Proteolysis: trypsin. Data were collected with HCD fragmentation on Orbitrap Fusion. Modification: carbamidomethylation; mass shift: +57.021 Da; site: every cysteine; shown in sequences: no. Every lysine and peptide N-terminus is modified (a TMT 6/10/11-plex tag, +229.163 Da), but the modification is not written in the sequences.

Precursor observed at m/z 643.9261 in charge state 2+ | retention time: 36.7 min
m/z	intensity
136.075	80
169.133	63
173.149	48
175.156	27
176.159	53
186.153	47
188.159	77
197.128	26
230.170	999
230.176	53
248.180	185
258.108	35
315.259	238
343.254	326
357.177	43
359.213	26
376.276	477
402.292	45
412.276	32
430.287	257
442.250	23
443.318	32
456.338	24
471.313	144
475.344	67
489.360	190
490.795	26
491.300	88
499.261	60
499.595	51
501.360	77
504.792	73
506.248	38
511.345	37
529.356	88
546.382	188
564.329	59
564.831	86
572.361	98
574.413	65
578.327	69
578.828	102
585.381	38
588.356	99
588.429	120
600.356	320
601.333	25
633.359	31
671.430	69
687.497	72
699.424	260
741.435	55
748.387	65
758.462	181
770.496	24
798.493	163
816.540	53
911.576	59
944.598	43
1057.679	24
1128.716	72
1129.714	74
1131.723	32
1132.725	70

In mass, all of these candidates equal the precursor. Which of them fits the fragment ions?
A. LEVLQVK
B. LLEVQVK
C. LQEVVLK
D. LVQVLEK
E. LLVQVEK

Answer: C
Matched b and y ions stand at 5 for A, 7 for B, 12 for C, 4 for D and 5 for E.

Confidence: 99%
Ion assignments:
230.170 intact tag
376.276 y1
343.254 b1
600.356 b3
699.424 b4
315.259 a1
489.360 y2
798.493 b5
471.313 b2
588.429 y3
572.361 a3
687.497 y4
671.430 a4
911.576 b6
816.540 y5
357.177 internal QEV
944.598 y6
443.318 a2
770.496 a5